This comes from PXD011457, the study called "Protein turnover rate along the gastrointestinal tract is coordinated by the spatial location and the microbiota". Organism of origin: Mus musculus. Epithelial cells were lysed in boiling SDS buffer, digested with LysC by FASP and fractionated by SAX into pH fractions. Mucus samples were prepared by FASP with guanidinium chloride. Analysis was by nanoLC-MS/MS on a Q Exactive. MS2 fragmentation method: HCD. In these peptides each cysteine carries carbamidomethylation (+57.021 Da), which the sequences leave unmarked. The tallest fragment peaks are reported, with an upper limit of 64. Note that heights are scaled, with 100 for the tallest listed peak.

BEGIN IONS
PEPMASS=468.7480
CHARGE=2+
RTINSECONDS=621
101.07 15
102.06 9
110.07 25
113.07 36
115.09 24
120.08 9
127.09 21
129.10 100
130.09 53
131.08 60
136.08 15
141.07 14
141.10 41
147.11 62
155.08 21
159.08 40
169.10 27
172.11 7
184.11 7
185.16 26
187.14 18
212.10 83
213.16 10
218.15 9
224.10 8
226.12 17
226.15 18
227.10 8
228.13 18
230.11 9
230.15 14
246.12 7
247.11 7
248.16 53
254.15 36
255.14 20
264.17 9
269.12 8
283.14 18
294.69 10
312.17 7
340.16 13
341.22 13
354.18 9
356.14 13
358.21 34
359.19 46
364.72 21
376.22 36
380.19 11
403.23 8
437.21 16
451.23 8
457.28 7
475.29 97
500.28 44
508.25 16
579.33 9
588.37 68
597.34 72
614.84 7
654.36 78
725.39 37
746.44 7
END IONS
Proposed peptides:
  GGPAGPPGGAAK, probability 99%
Precursor error: -1.1 ppm
Cleavages seen: 7 of 11
From protein: Cell cycle control protein 50A (Tmem30a, Q8VEK0)
Location: 13-24
Taxon: Mus musculus
Cleavage: one end was not made by the enzyme
Order taken from the database: G1-P3, G8-A10
Interpreted peaks:
ion	m/z
y1-H2O	129.10
b3	212.10
y8	654.36
y7	597.34
y1	147.11
y1-NH3	130.09
y6	500.28
y9	725.39
a4	255.14
b4	283.14
internal GPA	226.12
b6	437.21
b5	340.16
internal PPGGA	380.19
internal PGGAA	354.18
y2	218.15
y5	403.23
internal PPGGAA	451.23
a5	312.17
a3	184.11